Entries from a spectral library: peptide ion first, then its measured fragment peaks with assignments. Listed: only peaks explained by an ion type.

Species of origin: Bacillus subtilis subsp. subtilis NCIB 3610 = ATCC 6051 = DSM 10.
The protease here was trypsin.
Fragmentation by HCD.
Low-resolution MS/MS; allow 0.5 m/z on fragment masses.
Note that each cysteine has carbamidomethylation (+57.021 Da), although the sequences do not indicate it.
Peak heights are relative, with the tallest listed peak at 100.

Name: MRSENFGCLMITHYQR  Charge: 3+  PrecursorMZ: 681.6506
302.14	32	y4^2
383.17	27	b6^2
411.57	28	b7^2
466.06	34	y3
548.02	21	b9^2
603.16	50	y4
618.31	42	b5
704.20	100	y5
705.23	20	y5+i
765.18	18	b6
817.29	36	y6
818.22	25	y6+i
822.30	32	b7
948.29	50	y7
949.24	20	y7+i
1095.49	24	b9
Match confidence: 0.99